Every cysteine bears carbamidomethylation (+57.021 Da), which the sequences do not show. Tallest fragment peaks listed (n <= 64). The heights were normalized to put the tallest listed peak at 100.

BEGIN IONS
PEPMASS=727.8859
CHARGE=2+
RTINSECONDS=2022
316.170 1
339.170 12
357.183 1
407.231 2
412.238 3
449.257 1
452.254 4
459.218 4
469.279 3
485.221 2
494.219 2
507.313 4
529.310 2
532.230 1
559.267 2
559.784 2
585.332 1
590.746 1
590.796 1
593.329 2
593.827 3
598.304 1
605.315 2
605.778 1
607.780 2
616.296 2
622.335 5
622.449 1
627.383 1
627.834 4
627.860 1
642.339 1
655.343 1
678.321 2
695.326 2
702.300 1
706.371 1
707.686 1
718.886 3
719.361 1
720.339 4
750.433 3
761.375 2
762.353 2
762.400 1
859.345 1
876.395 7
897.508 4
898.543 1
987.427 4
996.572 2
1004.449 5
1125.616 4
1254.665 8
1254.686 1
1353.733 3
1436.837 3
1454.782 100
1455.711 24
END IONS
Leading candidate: TVEEVFKDFKGR (0.99)
Modifications: none
Molecular formula: C66H103N17O20
Monoisotopic mass: 1453.7565 Da
Intensity explained: 55%
Bonds covered: 8 of 11
Measured neutral mass: 1453.757 Da
Order taken from the database: F9-R12
Assignments:
y4	507.31
y5	622.34
y6	750.43
y7	897.51
y7++	449.26
y8	996.57
y9	1125.62
y10	1254.67
y10++	627.83
y11	1353.73
b4	459.22
y5-NH3	605.32
precursor-H2O++	718.89
precursor	1454.78

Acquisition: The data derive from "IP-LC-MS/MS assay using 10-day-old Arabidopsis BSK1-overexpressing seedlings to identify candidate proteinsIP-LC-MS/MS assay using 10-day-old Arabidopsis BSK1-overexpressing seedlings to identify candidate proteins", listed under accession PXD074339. The biological material was derived from Arabidopsis thaliana. Sample conditions: material: seedlings; time: 10 days; extract: anti-GFP immunoprecipitation. The sample was digested using trypsin. For these measurements the instrument was timsTOF Pro and fragmentation was done by CID.